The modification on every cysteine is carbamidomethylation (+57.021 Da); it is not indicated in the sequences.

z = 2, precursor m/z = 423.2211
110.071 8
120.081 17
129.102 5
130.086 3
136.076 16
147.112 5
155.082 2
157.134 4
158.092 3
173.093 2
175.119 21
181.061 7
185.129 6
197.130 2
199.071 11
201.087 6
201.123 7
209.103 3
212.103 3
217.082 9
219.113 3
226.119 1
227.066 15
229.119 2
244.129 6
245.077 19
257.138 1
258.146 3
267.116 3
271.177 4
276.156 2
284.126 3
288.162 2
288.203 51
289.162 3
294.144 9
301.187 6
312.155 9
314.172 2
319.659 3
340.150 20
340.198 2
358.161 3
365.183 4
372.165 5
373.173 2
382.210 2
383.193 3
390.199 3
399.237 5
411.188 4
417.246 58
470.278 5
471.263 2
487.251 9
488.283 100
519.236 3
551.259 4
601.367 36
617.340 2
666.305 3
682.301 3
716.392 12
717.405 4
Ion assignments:
- y1 +R, 175.119
- y2 +I, 288.203
- y3 +E, 417.246
- y4 +A, 488.283
- y5 +L, 601.367
- y5 2+, 301.187
- y6 +D, 716.392
- b2 +ED, 245.077
- b3 +L, 358.161
- y1-NH3, 158.092
- y2-NH3, 271.177
- y3-H2O, 399.237
- b2-H2O, 227.066
- b3-H2O, 340.150
- b4-H2O, 411.188
- a2, 217.082
- int(LA-CO), 157.134
- int(AE-CO), 173.093
- int(LA), 185.129
- int(AE), 201.087
- int(DL-CO), 201.123
- int(DL), 229.119
- int(LAE), 314.172
Proposed peptides:
* EDLAEIR (confidence 0.99)
Modifications: none; Molecular formula: C35H60N10O14; Monoisotopic mass: 844.4290 Da; Mass error: -1.7 ppm; Share of listed intensity explained: 68%; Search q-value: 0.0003; Precursor neutral mass: 844.428 Da; Residues the ladder does not order: none
Probably co-isolated: YAHFFNPNEK (3+), giving y1 147.112, y2 276.156, b3 372.165, y3 390.199, y4 487.251, b4 519.236, b5 666.305

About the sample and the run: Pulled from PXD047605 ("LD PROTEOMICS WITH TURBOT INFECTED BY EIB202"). Sample origin: Scophthalmus maximus. Conditions of this sample: material: liver lipid droplets; time: 48 hours post-injection; treatment: PBS injection (control). The proteins underwent trypsin digestion. Recorded with HCD fragmentation (instrument: Q Exactive HF).